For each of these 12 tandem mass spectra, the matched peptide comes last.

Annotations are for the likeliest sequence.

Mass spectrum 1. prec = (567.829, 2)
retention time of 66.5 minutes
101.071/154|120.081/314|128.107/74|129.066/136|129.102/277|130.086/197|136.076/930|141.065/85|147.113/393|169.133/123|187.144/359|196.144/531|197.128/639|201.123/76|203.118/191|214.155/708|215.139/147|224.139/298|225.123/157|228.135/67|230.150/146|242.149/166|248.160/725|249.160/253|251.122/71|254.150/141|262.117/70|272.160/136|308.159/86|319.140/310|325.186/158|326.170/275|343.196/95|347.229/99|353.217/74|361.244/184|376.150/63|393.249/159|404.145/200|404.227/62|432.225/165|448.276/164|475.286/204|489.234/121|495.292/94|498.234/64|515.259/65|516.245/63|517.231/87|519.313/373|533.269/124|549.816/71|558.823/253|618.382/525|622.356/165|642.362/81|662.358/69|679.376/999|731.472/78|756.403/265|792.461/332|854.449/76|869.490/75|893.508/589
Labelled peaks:
  679.376 y6
  248.160 y2
  214.155 a2
  197.128 int LT-H2O
  893.508 y8
  147.113 y1
  187.144 int LT-CO
  792.461 y7
  120.081 F immonium
  319.140 int GFN
  224.139 b2-H2O
  129.102 y1-H2O
  326.170 b3-NH3
  756.403 b7-H2O
  558.823 precursor-H2O++
  475.286 y4
  130.086 y1-NH3
  361.244 y3
  242.149 b2
  622.356 y5
  432.225 int LGFN
  325.186 b3-H2O
  225.123 b2-NH3
  101.071 a1
  215.139 int LT
  230.150 y2-H2O
  254.150 int TLG-H2O
  272.160 int TLG
  343.196 b3
  495.292 b5-H2O
  642.362 b6-H2O
  869.490 b8-H2O
  262.117 int FN
  228.135 int NL
Assignment: QLTLGFNLTK
Confidence in the match: very high, 99%
Explained intensity: 65%
Protein match: RE22315p (anon-21Ca, Q8SXU0)
Protein's organism: Drosophila melanogaster
Order not fixed by the main ion series: Q1-L2

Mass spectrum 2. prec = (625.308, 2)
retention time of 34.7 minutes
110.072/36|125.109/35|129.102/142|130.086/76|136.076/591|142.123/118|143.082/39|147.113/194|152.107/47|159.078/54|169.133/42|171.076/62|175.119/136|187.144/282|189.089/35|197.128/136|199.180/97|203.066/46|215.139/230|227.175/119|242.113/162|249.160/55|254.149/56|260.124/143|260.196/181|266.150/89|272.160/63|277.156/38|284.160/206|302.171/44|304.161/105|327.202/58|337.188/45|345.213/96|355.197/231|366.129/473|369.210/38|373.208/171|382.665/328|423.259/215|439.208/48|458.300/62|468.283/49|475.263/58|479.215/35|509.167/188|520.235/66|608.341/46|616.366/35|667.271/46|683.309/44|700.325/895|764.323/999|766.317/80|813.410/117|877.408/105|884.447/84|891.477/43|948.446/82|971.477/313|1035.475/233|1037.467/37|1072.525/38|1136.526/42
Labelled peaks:
  764.323 y6
  700.325 y6-CH4SO
  382.665 y6++
  971.477 y9-CH4SO
  187.144 a2
  1035.475 y9
  355.197 b4-H2O
  215.139 b2
  284.160 b3-H2O
  373.208 b4
  242.113 int TSA-H2O
  260.124 int TSA
  175.119 y1
  197.128 b2-H2O
  813.410 y7-CH4SO
  877.408 y7
  304.161 y2
  345.213 a4
  884.447 y8-CH4SO
  948.446 y8
  520.235 y4
  272.160 int SAL
  254.149 int SAL-H2O
  468.283 b5-H2O
  439.208 y7++
  667.271 y5
  302.171 b3
  1136.526 y10
  1072.525 y10-CH4SO
  369.210 int SALP
Assignment: LTSALPM[Oxidation]SEER
Confidence in the match: very high, 99%
Explained intensity: 61%
Protein match: peptidylprolyl isomerase (Moca-cyp, Q8IGV4)
Protein's organism: Drosophila melanogaster
Order not fixed by the main ion series: S8-E9

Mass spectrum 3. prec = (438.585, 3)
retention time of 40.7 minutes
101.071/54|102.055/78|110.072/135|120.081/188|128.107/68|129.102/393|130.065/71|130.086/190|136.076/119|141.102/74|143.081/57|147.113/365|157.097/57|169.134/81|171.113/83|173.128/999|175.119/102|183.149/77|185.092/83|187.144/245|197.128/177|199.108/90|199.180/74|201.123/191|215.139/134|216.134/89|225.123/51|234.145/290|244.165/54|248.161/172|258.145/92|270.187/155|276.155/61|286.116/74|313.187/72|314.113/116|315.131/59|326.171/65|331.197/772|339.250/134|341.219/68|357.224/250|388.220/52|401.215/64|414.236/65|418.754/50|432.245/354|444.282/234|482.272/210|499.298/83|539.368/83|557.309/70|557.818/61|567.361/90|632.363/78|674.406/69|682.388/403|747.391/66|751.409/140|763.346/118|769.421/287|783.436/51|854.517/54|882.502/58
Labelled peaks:
  173.128 a2
  331.197 y3
  682.388 b6
  129.102 y1-H2O
  147.113 y1
  432.245 y4
  234.145 y2
  769.421 b7
  357.224 b3
  187.144 int LT-CO
  482.272 int RPID
  201.123 b2
  130.086 y1-NH3
  197.128 int LT-H2O
  751.409 b7-H2O
  215.139 int LT
  567.361 b5
  199.108 int TP
  216.134 y2-H2O
  185.092 int PS
  171.113 int TP-CO
  539.368 a5
  632.363 y6
  313.187 y3-H2O
  747.391 y7
  326.171 int PID
  414.236 y4-H2O
  882.502 b8
  157.097 y3-H2O++
Assignment: SIRPIDSLTPSK
Confidence in the match: very high, 99%
Explained intensity: 67%
Order not fixed by the main ion series: S1-I2, P4-I5

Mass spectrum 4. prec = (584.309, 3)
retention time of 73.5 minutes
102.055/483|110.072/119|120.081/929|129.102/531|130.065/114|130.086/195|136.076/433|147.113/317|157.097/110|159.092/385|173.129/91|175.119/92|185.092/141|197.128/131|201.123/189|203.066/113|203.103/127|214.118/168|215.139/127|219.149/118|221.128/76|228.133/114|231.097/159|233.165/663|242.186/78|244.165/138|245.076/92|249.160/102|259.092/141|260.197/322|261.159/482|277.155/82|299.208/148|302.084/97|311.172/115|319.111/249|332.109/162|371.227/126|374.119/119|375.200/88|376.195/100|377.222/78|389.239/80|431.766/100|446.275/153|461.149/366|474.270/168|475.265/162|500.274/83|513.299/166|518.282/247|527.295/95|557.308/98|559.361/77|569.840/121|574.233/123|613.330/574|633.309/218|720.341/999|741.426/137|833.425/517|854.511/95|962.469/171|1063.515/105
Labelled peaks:
  720.341 y6
  120.081 F immonium
  233.165 a2
  129.102 y1-H2O
  833.425 y7
  102.055 E immonium
  261.159 b2
  461.149 int SDEE
  260.197 y2
  147.113 y1
  518.282 y4
  633.309 y5
  130.086 y1-NH3
  201.123 int IS
  962.469 y8
  214.118 int VGG
  474.270 b5
  332.109 int SDE
  231.097 int TE
  446.275 a5
  185.092 int TT-H2O
  259.092 int EE
  197.128 int LT-H2O
  215.139 int LT
  203.103 int TT
  371.227 y3-H2O
  374.119 int DEE
  228.133 int GGL
  203.066 int SD
  157.097 int VG
  1063.515 y9
  245.076 int DE
  173.129 int IS-CO
  500.274 y4-H2O
  389.239 y3
  242.186 y2-H2O
Assignment: IFVGGLTTEISDEEIK
Confidence in the match: very high, 99%
Explained intensity: 68%
Protein match: RNA-binding protein squid (sqd, Q08473)
Protein's organism: Drosophila melanogaster
Order not fixed by the main ion series: I1-F2, V3-G5, L6-T7

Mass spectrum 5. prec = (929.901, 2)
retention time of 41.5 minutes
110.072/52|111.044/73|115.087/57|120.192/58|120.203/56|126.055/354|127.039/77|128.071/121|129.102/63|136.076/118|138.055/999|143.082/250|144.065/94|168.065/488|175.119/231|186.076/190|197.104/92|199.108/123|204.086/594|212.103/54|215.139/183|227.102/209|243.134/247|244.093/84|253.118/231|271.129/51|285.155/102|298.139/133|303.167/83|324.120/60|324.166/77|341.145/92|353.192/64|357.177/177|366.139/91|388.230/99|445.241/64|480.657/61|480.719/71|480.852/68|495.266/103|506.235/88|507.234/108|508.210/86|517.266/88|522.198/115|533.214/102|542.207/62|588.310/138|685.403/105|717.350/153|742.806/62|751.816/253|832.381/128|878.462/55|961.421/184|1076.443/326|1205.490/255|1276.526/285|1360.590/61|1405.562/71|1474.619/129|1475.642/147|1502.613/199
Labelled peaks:
  1076.443 y9
  1276.526 y11
  1205.490 y10
  751.816 y13++
  243.134 b2
  175.119 y1
  1502.613 y13
  961.421 y8
  215.139 a2
  357.177 b3
  717.350 y6
  588.310 y5
  298.139 int PEA
  832.381 y7
  388.230 y3
  341.145 int ENP
  1405.562 y12
  742.806 y13-H2O++
  542.207 int PEAED
Assignment: LENPEAEDEDEAENVR
Confidence in the match: very high, 99%
Explained intensity: 34%
Protein match: Probable RNA 3'-terminal phosphate cyclase-like protein (Rtc1, P56175)
Protein's organism: Drosophila melanogaster
Order not fixed by the main ion series: L1-E2, A12-E13, N14-V15

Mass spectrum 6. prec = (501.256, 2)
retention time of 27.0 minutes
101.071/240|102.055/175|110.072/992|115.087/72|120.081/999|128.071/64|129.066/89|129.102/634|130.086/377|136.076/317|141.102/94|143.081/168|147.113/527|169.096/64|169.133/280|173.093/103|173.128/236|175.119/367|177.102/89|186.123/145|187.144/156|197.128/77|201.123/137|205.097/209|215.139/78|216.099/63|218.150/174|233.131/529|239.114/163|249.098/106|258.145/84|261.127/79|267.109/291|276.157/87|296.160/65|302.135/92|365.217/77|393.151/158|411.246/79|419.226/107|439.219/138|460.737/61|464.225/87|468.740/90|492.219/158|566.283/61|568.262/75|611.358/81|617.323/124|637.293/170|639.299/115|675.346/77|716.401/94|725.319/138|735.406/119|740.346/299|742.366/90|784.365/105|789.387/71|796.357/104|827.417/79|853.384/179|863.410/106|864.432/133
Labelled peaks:
  120.081 F immonium
  110.072 H immonium
  129.102 y1-H2O
  147.113 y1
  130.086 y1-NH3
  267.109 b2
  102.055 E immonium
  218.150 y2
  637.293 b6
  239.114 a2
  201.123 y2-NH3
  735.406 y7
  419.226 y4-NH3
  249.098 b2-H2O
  784.365 b7
  365.217 y3
Assignment: HEIEGAFAK
Confidence in the match: very high, 99%
Explained intensity: 44%
Order not fixed by the main ion series: H1-E2, I3-A6

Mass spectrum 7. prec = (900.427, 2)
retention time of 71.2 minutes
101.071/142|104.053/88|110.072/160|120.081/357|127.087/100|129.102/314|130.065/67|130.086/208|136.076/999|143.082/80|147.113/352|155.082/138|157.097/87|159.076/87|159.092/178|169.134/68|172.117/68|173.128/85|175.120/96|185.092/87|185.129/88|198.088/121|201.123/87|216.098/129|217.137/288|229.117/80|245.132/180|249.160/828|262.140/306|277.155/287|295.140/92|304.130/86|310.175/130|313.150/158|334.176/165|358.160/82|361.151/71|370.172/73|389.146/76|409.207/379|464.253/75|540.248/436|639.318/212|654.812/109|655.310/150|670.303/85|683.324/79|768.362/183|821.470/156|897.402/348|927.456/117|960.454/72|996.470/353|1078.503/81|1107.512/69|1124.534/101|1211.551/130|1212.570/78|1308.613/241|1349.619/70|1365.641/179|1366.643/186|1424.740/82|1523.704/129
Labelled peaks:
  136.076 Y immonium
  249.160 a2
  540.248 y4
  409.207 y3
  120.081 F immonium
  996.470 y8
  147.113 y1
  897.402 y7
  129.102 y1-H2O
  262.140 y2
  277.155 b2
  1308.613 y11
  639.318 y5
  130.086 y1-NH3
  1366.643 y12 M+1
  768.362 y6
  1365.641 y12
  334.176 b3
  313.150 int PSQ
  655.310 y11++ M+1
  101.071 Q immonium
  155.082 int GP
  1211.551 y10
  216.098 int SQ
  1523.704 y14
  198.088 int SQ-H2O
  654.812 y11++
  1124.534 y9
  127.087 int GP-CO
  295.140 int PSQ-H2O
  104.053 M immonium
  159.076 int GT
  185.092 int PS
  157.097 int PS-CO
  201.123 int VE-CO
  670.303 int PSQVEE
  358.160 int VEE
  229.117 int VE
  683.324 y12++
  370.172 int GPSQ
  1107.512 y9-NH3
Assignment: LYGTGPSQVEEVMFDK
Confidence in the match: very high, 99%
Explained intensity: 78%
Order not fixed by the main ion series: L1-Y2

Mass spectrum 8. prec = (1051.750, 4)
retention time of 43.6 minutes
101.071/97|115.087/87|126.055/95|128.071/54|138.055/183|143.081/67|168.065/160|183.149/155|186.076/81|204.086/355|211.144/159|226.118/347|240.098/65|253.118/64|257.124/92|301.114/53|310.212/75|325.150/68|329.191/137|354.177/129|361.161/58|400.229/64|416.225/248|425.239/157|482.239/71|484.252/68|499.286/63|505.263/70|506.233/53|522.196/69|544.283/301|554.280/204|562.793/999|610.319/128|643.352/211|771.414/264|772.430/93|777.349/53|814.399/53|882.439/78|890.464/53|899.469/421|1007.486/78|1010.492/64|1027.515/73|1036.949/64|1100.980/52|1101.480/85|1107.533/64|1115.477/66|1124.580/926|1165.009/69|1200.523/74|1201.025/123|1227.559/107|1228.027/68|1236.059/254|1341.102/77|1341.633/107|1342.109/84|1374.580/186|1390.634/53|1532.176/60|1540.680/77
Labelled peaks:
  562.793 y10++
  1124.580 y10
  899.469 y8
  226.118 int QP
  544.283 y5
  771.414 y7
  1236.059 b23++
  416.225 y4
  643.352 y6
  554.280 y10-NH3++
  211.144 int PI
  425.239 int PIVD
  183.149 int PI-CO
  329.191 y3
  354.177 int QPQ
  610.319 int PIVDGQ
  1201.025 b22++ M+1
  1227.559 b23-NH3++
  101.071 Q immonium
  257.124 int QQ
  115.087 int AA-CO
  1101.480 b20++ M+1
  882.439 y8-NH3
  1540.680 b29++
  1341.102 b25++
  310.212 int PIV
  1200.523 b22++
  1027.515 y9
  505.263 y9-H2O++
  1165.009 b21++
  484.252 int QQQV
  143.081 int AA
  1115.477 b10
  1010.492 y9-NH3
  400.229 b3
  1107.533 y10-NH3
  1036.949 b19++
  1532.176 b29-NH3++
  1390.634 b26++
  814.399 b7
  301.114 int DGQ
  1100.980 b20++
Assignment: RKDGEVEGEDAESSAQQQQQQAAPIVDGQPQQQVQSGPR
Confidence in the match: high, 90%
Explained intensity: 76%
Protein match: Y-box protein (yps, O46173)
Protein's organism: Drosophila melanogaster
Order not fixed by the main ion series: R1-D3, G4-E7, G8-D10, A11-Q19, P24-I25, D27-Q29, G37-R39

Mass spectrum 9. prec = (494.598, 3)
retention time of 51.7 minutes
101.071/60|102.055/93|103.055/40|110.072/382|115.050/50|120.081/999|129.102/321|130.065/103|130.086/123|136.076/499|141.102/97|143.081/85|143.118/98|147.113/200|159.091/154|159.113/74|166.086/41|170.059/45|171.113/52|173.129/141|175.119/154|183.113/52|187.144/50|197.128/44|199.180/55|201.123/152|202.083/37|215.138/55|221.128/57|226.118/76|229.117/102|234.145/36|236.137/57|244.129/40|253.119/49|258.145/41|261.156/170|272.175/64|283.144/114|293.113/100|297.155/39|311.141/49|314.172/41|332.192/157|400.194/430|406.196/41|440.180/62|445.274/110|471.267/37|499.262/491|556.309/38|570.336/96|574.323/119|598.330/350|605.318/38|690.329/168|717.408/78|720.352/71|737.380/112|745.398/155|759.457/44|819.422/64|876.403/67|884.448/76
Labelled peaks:
  120.081 F immonium
  136.076 Y immonium
  499.262 b4
  400.194 b3
  598.330 b5
  129.102 y1-H2O
  147.113 y1
  261.156 y2
  332.192 y3
  745.398 b6
  130.086 y1-NH3
  574.323 y5
  283.144 int FY-CO
  737.380 y6
  445.274 y4
  293.113 int YE
  570.336 a5
  102.055 E immonium
  717.408 a6
  884.448 y7
  720.352 y6-NH3
  440.180 int FYE
  101.071 Q immonium
  311.141 int FY
  406.196 int YEI
  314.172 int DVV
  244.129 y2-NH3
  556.309 y5-H2O
  471.267 a4
Assignment: RQDVVFYEIANK
Confidence in the match: very high, 99%
Explained intensity: 65%
Protein match: CWF19-like protein 2 homolog (CG9213, Q9VXT5)
Protein's organism: Drosophila melanogaster
Order not fixed by the main ion series: R1-D3

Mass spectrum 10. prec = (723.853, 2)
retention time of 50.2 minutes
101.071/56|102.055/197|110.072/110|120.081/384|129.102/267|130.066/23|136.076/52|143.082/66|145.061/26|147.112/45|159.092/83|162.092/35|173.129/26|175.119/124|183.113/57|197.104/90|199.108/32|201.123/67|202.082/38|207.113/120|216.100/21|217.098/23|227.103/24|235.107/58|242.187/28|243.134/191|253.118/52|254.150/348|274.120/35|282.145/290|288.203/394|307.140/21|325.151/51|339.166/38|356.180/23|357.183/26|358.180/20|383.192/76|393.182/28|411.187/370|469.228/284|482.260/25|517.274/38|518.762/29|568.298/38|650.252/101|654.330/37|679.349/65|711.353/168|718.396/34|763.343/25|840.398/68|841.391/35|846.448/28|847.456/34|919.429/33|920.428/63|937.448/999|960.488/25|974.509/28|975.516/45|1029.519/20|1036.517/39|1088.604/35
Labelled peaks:
  937.448 y8
  288.203 y2
  411.187 b4
  254.150 a3
  282.145 b3
  469.228 y8++
  102.055 E immonium
  243.134 int IE
  711.353 y6
  175.119 y1
  110.072 H immonium
  650.252 int PEGHND
  383.192 a4
  840.398 y7
  920.428 y8-NH3
  101.071 Q immonium
  1036.517 y9
  517.274 y4
  654.330 y5
  919.429 y8-H2O
  199.108 int PE-CO
  518.762 y9++
  227.103 int PE
  356.180 y6++
Assignment: [Gln->pyro-Glu]-QGIEVPEGHNDLR
Confidence in the match: very high, 99%
Explained intensity: 65%
Order not fixed by the main ion series: Q1-I3, N10-D11

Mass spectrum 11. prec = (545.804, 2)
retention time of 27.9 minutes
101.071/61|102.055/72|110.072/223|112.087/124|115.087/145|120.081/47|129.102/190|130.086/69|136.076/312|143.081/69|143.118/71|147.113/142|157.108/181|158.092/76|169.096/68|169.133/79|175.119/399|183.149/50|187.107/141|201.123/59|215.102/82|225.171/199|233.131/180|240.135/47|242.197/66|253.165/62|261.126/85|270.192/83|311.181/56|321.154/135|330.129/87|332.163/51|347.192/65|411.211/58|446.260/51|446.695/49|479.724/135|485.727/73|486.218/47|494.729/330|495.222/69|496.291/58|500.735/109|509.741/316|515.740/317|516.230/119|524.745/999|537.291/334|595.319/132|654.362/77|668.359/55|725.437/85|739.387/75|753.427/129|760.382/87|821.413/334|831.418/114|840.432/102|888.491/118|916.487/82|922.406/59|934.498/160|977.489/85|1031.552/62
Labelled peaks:
  175.119 y1
  537.291 precursor-NH3++
  821.413 y7
  136.076 Y immonium
  157.108 y1-H2O
  934.498 y8
  321.154 y2-NH3
  595.319 y5
  753.427 b7
  112.087 R-NH3 immonium
  888.491 a8
  270.192 b2
  916.487 b8
  654.362 b6
  158.092 y1-NH3
  102.055 E immonium
  242.197 a2
  253.165 b2-NH3
  411.211 y7++
  496.291 b4
  240.135 b4-NH3++
Assignment: RLPEGTVYR
Confidence in the match: very high, 99%
Explained intensity: 35%
Protein match: Nucleosomal histone kinase 1 (ball, Q7KRY6)
Protein's organism: Drosophila melanogaster
Order not fixed by the main ion series: P3-E4, G5-T6

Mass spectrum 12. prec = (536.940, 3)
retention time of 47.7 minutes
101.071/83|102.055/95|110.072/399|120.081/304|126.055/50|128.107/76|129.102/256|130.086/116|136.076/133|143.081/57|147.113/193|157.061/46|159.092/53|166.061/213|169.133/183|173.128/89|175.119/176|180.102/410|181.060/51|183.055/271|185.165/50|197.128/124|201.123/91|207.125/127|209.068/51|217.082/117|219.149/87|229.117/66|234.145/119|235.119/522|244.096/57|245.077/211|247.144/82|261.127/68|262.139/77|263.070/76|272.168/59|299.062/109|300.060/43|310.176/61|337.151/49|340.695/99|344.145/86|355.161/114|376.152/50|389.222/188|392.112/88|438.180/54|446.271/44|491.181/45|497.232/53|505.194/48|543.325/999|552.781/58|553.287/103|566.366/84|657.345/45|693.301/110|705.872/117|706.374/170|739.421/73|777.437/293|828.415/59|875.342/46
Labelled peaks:
  543.325 y5
  110.072 H immonium
  777.437 y7
  389.222 y7++
  175.119 y1
  197.128 b2-CH4SO
  340.695 y6++
  102.055 E immonium
  392.112 int M[Oxidation]DE
  344.145 int DEV
  261.127 b2
  272.168 y5++
  376.152 b3
  505.194 b4
  491.181 int M[Oxidation]DEV
  446.271 y4
Assignment: LM[Oxidation]DEVLDPHPALSR
Confidence in the match: very high, 99%
Explained intensity: 34%
Order not fixed by the main ion series: L1-M2, V5-D7, A11-S13

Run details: This sample is of Drosophila melanogaster origin. The protein sample was treated with trypsin for digestion. Data were collected with HCD fragmentation on Q Exactive.